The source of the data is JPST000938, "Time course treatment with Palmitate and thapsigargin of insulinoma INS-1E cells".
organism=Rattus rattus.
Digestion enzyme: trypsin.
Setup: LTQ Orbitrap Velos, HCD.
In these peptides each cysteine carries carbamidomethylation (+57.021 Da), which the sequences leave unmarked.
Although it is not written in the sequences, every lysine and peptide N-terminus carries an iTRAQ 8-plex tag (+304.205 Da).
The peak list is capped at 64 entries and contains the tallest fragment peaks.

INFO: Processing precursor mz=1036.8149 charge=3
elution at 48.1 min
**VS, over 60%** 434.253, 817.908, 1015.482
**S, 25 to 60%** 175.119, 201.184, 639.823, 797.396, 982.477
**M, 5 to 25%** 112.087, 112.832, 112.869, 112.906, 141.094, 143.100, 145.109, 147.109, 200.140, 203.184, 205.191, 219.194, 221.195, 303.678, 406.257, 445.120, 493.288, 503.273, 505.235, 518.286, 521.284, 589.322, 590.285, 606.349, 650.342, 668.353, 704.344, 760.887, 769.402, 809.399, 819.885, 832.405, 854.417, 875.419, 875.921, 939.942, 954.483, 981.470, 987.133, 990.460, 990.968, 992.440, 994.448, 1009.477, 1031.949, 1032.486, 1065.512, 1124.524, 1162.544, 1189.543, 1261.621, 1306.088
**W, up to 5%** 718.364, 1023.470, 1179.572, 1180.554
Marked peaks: 175.12 [y1], 606.35 [y5], 303.68 [y5^2], 1009.48 [y8], 505.24 [y8^2], 1179.57 [y10], 590.29 [y10^2], 639.82 [y11^2], 704.34 [y12^2], 760.89 [y13^2], 817.91 [y14^2], 875.42 [y15^2], 939.94 [y16^2], 990.46 [y17^2], 434.25 [b1], 521.28 [b2], 668.35 [b3], 797.40 [b4], 854.42 [b5], 982.48 [b6], 518.29 [y4-17], 589.32 [y5-17], 718.36 [y6-17], 832.41 [y7-17], 992.44 [y8-17], 1162.54 [y10-17], 1261.62 [y11-17], 809.40 [y14-17^2], 981.47 [y17-18^2], 503.27 [b2-18], 650.34 [b3-18], 1065.51 [b7-64], 406.26 [a1], 493.29 [a2], 769.40 [a4], 954.48 [a6], 1015.48 [prec-64^3], 112.09 [imm R-17], 875.92 [y15^2 13C], 990.97 [y17^2 13C]
Best hit: ESFEGQM[Oxidation]TEDNIEVGICNEAGFRR 99%
PTMs: oxidation on M7 | Chemical formula: C122[13C]7H202N37[15N]O47S2 | Calculated monoisotopic mass: 3107.4231 Da | Precursor error: -0.1 ppm | Bonds covered: 17 of 23 | Residues the ladder does not order: G15-I16, C17-E19, A20-R23